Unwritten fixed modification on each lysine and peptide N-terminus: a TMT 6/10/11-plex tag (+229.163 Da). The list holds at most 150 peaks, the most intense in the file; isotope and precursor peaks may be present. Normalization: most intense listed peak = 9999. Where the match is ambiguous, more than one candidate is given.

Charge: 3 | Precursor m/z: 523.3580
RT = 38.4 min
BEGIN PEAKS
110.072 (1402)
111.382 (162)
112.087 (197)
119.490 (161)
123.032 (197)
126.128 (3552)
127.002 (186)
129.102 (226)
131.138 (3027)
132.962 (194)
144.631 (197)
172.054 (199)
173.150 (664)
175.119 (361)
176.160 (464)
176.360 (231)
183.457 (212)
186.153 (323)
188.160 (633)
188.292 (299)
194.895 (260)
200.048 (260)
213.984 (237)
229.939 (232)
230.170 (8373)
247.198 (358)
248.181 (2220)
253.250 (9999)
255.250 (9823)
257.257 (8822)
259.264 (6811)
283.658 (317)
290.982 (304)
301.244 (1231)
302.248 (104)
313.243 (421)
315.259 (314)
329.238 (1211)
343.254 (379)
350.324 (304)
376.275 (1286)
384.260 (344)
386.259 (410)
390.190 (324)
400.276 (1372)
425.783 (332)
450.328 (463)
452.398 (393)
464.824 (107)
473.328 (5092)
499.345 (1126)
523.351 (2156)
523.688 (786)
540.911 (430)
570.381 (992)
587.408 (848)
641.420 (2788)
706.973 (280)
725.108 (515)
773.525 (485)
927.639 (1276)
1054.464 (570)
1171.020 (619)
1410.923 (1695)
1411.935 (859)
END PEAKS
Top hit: VAVAKPAPK
Certainty: 99%
Chemical formula: C65[13C]12H133N14[15N]3O16; Mass error: +5.9 ppm; Share of listed intensity explained: 38%; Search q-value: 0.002; Measured neutral mass: 1567.052 Da
What each peak is:
m/z 126.128: reporter ion
m/z 131.138: reporter ion
m/z 230.170: cleaved tag
m/z 301.244: a1
m/z 302.248: a1 isotope
m/z 329.238: b1
m/z 376.275: y1
m/z 400.276: b2
m/z 473.328: y2
m/z 499.345: b3
m/z 523.351: precursor+++
m/z 523.688: precursor+++ isotope
m/z 570.381: b4
m/z 641.420: y4
m/z 927.639: b5

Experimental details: Taxonomy: Lathyrus oleraceus subsp. oleraceus. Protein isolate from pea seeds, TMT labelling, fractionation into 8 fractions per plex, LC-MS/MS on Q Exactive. The sample: material: seed protein isolate. Proteins were proteolysed with trypsin. Instrument | Q Exactive.